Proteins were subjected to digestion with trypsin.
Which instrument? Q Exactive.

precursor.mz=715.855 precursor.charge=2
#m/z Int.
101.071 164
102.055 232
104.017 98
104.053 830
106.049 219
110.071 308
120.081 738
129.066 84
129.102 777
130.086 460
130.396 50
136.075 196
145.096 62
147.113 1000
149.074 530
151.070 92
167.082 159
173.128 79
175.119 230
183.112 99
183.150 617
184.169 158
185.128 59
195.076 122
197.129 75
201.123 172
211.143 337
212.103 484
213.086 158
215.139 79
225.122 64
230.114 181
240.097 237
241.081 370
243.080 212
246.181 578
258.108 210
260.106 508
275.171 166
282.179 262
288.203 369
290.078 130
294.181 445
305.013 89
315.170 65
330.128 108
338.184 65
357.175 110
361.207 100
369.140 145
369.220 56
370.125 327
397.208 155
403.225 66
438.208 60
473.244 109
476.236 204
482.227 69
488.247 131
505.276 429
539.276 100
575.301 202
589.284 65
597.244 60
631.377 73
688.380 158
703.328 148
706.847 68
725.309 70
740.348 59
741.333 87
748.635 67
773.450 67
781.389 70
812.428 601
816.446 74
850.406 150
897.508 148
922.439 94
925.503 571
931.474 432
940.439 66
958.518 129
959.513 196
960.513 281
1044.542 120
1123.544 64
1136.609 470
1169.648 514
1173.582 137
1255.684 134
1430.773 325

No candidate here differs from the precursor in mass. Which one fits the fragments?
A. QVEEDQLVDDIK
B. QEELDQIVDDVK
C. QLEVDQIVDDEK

Choose B, QEELDQIVDDVK. Matches among the b and y ions: 3 for A, 11 for B and 2 for C.

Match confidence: high, 99%
Explained peaks: 101.071 -> a1, 102.055 -> immonium E, 129.102 -> y1-H2O, 130.086 -> y1-NH3, 147.113 -> y1, 230.114 -> a2, 240.097 -> b2-H2O, 241.081 -> b2-NH3, 246.181 -> y2, 258.108 -> b2, 330.128 -> int. VDD, 357.175 -> int. LDQ, 361.207 -> y3, 369.140 -> b3-H2O, 370.125 -> b3-NH3, 476.236 -> y4, 482.227 -> b4-H2O, 575.301 -> y5, 597.244 -> b5-H2O, 688.380 -> y6, 706.847 -> precursor-H2O++, 725.309 -> b6-H2O, 816.446 -> y7, 931.474 -> y8, 1044.542 -> y9, 1173.582 -> y10